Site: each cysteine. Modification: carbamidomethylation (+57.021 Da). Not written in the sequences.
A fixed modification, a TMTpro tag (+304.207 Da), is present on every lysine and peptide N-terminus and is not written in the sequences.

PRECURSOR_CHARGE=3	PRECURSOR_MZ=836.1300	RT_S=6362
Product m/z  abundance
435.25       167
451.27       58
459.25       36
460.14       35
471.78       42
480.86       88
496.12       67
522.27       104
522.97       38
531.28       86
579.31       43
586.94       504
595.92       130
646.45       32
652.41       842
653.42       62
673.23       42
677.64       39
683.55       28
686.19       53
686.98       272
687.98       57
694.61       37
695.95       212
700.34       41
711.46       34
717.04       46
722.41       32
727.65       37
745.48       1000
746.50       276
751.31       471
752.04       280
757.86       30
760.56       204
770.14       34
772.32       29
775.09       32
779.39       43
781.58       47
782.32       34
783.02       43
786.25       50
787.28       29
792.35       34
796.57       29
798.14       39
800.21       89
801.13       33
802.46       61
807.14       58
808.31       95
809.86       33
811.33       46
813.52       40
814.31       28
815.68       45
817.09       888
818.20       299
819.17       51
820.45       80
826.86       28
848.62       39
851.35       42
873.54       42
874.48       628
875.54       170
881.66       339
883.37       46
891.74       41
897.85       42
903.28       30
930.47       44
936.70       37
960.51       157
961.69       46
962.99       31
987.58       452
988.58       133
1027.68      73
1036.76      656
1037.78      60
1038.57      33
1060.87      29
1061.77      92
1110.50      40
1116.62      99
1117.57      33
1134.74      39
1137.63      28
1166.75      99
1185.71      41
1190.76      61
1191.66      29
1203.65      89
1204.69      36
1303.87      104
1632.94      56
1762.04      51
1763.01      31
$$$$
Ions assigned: 745.48 y6+ | 817.09 b12++ | 652.41 b9++ | 1036.76 b16++ | 874.48 y7+ | 751.31 b11-H2O++ | 987.58 y8+ | 881.66 b13++ | 746.50 y6+ 13C | 686.98 b10-H2O++ | 695.95 b10++ | 760.56 b4+ or b11++ | 875.54 y7+ 13C | 435.25 y3+ | 960.51 b6+ | 988.58 y8+ 13C | 595.92 b8++ | 1303.87 b9+ | 1166.75 b18++ | 1116.62 y9+ | 1061.77 b7+ | 1203.65 y10+ | 480.86 b6++ | 531.28 b7++ | 1190.76 b8+ | 1632.94 b12+ | 1762.04 b13+ | 961.69 b6+ 13C | 1204.69 y10+ 13C | 1117.57 y9+ 13C | 646.45 b3+ | 1763.01 b13+ 13C | 1191.66 b8+ 13C
Top hit: EVLNSITELSEIEPNVFLR
Match confidence: 0.99
Matched intensity: 67% | Cleavages seen: 11 of 18 | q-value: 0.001

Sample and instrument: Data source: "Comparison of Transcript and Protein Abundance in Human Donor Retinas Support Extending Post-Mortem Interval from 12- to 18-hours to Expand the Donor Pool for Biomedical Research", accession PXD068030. Species sampled: Homo sapiens. Enzymatic digestion was performed using trypsin. Tandem mass spectra were obtained on Orbitrap Eclipse by means of CID fragmentation. Expect fragment mass errors of up to 0.5 m/z.